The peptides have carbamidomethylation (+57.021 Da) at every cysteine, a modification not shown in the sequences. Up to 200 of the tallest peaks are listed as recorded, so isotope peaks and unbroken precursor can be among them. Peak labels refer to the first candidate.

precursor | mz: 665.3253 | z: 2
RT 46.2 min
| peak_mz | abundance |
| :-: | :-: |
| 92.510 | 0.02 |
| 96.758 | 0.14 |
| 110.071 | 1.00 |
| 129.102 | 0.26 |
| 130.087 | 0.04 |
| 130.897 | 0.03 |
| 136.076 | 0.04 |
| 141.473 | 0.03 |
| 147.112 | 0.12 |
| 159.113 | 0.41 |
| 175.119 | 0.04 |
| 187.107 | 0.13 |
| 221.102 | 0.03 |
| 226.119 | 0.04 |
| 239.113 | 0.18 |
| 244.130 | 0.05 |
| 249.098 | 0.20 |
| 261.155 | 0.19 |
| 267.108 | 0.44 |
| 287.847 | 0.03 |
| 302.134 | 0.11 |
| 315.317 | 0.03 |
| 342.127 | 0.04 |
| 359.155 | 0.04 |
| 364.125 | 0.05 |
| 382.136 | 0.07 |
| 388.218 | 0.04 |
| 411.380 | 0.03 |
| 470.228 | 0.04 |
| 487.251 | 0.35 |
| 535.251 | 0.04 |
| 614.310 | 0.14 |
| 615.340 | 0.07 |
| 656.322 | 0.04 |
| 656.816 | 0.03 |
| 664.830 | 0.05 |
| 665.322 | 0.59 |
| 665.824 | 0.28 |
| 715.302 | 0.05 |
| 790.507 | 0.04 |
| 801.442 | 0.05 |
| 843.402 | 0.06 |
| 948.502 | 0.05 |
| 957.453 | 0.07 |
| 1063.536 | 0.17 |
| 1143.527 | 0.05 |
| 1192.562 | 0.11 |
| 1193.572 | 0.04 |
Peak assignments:
147.112  y1 +K
261.155  y2 +N
487.251  y4 +PE
615.340  y5 +K
801.442  y7 +SV
948.502  y8 +F
1063.536  y9 +D
1192.562  y10 +E
267.108  b2 +HE
382.136  b3 +D
715.302  b6 +FSV
843.402  b7 +K
535.251  b9++ +PE
129.102  y1-H2O
130.087  y1-NH3
244.130  y2-NH3
470.228  y4-NH3
249.098  b2-H2O
364.125  b3-H2O
239.113  a2
656.322  precursor-H2O++
656.816  precursor-NH3++
665.322  precursor++
159.113  internal-SV-CO
187.107  internal-SV
110.071  imm(H)
665.824  precursor++ isotope
1193.572  y10 isotope
Interpretation: HEDFSVKPENK, confident
Calculated mass: 1328.6361 Da
Matched intensity: 83%
Observed mass: 1328.636 Da
Stretches of unproven order: S5-V6, P8-E9

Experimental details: Sample origin: Trichoplax sp. H2. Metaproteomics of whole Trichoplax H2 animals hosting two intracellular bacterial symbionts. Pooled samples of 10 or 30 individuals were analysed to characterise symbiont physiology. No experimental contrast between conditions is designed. Conditions of this sample: material: whole animals. Proteins were cut into peptides with trypsin. Fragment spectra were generated by HCD and measured on Q Exactive.